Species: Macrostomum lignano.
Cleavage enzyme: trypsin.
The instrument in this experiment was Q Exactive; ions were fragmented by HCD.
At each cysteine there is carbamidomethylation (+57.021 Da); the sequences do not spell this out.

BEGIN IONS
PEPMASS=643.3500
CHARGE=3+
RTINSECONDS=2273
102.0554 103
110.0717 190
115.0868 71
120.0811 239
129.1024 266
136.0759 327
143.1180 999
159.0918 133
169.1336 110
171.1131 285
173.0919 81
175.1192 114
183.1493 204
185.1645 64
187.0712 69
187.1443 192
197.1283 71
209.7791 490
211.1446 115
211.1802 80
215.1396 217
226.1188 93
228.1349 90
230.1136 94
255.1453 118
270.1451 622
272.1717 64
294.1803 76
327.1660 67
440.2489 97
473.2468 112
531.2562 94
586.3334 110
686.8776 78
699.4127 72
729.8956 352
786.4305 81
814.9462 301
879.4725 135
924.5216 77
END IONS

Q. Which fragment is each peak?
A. 143.1180 is a2; 729.8956 is y12++; 136.0759 is immonium Y; 814.9462 is y14++; 171.1131 is b2; 879.4725 is y15++; 255.1453 is y2-NH3; 175.1192 is y1; 473.2468 is y4; 586.3334 is y5; 102.0554 is immonium E; 226.1188 is int. PQ; 228.1349 is int. IN; 786.4305 is y13++; 924.5216 is y8; 699.4127 is y6; 187.0712 is int. EG; 272.1717 is y2

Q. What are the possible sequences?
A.
1. GLEGLSQRYPQLINSPR | very high

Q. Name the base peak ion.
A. m/z 143.1180: a2, the first 2 residues (GL), charge 1+, minus CO.